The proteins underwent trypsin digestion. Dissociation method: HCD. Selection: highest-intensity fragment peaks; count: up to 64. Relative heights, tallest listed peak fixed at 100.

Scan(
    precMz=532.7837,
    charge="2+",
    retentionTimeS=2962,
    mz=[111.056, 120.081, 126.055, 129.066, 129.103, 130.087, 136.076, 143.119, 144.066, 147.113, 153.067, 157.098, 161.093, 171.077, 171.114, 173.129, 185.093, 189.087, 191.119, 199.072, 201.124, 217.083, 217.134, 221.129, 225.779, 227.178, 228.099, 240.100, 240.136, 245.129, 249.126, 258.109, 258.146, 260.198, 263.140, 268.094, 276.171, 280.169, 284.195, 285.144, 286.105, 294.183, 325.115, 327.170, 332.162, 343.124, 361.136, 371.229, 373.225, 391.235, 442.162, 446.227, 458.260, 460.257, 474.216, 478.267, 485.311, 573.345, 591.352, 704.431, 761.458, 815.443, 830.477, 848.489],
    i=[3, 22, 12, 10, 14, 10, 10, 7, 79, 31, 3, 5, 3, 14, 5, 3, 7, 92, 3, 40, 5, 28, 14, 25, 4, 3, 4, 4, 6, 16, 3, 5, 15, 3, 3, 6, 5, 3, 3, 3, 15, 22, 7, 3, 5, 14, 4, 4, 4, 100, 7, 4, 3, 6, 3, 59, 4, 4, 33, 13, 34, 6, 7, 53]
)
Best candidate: DTSGLLSPFK, 99%
PTMs: none | Molecular formula: C48H77N11O16 | Monoisotopic mass: 1063.5550 Da | Mass error: -2.0 ppm | Matched intensity: 76% | Cleavages seen: 8 of 9 | Observed mass: 1063.553 Da
Peak annotations:
mz,ion
120.08,immonium F
129.10,y1-H2O+
130.09,y1-NH3+
143.12,internal GL-CO
147.11,y1+
157.10,internal SP-CO
171.11,internal GL
173.13,internal LS-CO
185.09,internal SP
189.09,a2+
199.07,b2-H2O+
201.12,internal LS
217.08,b2+
217.13,internal PF-CO
227.18,internal LL
240.14,internal SGL-H2O
245.13,internal PF
258.15,internal SGL
276.17,y2-H2O+
284.20,internal GLL
286.11,b3-H2O+
294.18,y2+
332.16,internal SPF
343.12,b4-H2O+
361.14,b4+
371.23,internal SGLL
373.23,y3-H2O+
391.24,y3+
446.23,a5+
460.26,y4-H2O+
474.22,b5+
478.27,y4+
573.35,y5-H2O+
591.35,y5+
704.43,y6+
761.46,y7+
830.48,y8-H2O+
848.49,y8+